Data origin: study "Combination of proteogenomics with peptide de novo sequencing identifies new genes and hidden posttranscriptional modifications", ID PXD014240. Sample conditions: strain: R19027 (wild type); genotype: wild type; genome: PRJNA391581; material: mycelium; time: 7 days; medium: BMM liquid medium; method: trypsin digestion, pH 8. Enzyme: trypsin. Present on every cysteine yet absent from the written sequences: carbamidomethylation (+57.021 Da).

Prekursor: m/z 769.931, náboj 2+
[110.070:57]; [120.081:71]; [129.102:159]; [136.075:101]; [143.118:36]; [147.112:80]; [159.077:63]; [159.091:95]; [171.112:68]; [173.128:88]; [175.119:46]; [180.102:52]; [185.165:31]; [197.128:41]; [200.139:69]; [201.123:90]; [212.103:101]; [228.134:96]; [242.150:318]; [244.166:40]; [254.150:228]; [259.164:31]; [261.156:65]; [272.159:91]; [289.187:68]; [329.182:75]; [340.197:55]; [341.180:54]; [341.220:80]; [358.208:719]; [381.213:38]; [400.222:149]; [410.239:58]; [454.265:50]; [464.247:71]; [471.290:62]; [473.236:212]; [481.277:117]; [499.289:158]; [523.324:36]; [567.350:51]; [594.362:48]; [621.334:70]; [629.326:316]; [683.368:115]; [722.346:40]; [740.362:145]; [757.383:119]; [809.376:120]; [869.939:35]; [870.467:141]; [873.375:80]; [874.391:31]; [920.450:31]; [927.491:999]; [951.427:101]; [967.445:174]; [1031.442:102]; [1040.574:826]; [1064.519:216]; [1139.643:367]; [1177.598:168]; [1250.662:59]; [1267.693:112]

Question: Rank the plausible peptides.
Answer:
1. ASIQVLGLQGVDPNK, probability 99%

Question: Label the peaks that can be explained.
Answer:
y1-H2O	129.102
int(LG-CO)	143.118
y1	147.112
b2	159.077
int(LG)	171.112
int(SI-CO)	173.128
int(QV-CO)	200.139
int(SI)	201.123
int(PN)	212.103
int(QV)	228.134
int(IQ)	242.150
a3	244.166
b3-H2O	254.150
y2	261.156
b3	272.159
int(SIQ)	329.182
y3-H2O	340.197
y3-NH3	341.180
int(IQV)	341.220
y3	358.208
b4	400.222
y9^2	464.247
a5	471.290
y4	473.236
b5-H2O	481.277
b5	499.289
b6-H2O	594.362
y6	629.326
y7-NH3	740.362
y7	757.383
y8	870.467
y9	927.491
y10	1040.574
y11	1139.643
y12-NH3	1250.662
y12	1267.693

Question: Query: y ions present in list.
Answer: y1, y2, y3, y4, y6, y7, y8, y9, y10, y11 and y12.